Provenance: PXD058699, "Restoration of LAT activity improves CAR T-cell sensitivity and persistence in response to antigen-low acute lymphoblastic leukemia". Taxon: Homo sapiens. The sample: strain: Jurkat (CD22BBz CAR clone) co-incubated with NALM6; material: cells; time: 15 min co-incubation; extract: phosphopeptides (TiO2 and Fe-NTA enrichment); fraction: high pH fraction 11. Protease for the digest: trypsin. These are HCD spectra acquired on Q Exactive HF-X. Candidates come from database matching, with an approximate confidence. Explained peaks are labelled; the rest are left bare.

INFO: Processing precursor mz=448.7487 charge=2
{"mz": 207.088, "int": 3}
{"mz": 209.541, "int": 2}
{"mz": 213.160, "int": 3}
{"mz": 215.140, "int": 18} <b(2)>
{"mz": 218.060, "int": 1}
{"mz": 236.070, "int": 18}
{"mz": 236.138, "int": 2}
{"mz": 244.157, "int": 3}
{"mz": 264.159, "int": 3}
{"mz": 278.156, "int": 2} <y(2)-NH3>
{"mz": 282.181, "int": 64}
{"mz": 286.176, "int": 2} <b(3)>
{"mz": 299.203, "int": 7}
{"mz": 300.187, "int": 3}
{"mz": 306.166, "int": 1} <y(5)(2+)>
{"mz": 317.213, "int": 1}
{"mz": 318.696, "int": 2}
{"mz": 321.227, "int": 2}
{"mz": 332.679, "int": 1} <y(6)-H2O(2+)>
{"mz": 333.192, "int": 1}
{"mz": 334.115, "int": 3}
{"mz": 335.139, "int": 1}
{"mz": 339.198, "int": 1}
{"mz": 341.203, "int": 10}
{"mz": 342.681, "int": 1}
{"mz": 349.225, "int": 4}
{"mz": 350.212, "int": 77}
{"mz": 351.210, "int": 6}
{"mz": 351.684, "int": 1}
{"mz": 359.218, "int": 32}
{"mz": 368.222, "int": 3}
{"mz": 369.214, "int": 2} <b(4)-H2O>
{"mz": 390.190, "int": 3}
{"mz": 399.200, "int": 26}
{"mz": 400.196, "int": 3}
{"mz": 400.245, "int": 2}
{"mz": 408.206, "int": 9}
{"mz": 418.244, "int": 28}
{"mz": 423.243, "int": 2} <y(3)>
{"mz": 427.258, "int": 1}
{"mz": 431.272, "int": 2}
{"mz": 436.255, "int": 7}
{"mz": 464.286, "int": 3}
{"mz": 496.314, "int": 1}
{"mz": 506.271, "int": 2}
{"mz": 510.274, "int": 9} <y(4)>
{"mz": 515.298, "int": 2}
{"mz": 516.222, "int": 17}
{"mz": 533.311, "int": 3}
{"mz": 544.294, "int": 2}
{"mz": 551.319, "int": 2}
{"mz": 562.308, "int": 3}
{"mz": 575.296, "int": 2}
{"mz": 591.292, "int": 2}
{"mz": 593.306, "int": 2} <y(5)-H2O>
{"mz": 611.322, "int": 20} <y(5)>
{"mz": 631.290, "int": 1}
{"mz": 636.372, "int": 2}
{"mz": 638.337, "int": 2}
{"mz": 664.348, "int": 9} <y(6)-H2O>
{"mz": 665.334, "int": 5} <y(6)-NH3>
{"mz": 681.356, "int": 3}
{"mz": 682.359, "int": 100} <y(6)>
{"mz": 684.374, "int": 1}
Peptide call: TIATSQNR(+6.02), probability 98%
Mods: a heavy SILAC label on R8 | Elemental formula: C29[13C]6H63N13O14 | Theoretical neutral mass: 895.4819 Da | Backbone bonds with an ion: 4 of 7 | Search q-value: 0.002 | Species: Homo sapiens | Measured neutral mass: 895.483 Da